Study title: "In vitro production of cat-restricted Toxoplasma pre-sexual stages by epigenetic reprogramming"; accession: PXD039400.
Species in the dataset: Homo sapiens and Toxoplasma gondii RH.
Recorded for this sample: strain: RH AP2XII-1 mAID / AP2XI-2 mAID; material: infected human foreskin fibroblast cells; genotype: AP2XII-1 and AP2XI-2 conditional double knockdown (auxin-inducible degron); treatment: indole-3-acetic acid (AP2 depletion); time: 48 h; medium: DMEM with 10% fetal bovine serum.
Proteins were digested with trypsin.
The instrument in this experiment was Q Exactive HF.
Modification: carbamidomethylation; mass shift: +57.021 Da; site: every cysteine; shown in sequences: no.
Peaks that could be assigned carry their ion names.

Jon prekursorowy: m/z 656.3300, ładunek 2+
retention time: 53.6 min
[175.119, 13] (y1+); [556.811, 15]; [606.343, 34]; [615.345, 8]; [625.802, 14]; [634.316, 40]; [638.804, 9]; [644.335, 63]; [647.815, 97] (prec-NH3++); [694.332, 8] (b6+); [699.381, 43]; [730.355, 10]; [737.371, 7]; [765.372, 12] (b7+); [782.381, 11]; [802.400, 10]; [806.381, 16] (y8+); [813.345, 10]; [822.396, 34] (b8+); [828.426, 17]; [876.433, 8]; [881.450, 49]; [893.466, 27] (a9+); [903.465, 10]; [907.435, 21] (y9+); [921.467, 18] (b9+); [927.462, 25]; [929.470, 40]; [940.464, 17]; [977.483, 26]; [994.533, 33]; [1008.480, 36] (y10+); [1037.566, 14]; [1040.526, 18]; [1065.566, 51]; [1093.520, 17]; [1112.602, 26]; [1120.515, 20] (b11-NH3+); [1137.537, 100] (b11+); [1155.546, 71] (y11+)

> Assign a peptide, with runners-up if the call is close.
RFTTGMAGVTDR
Match confidence: very strong, 99%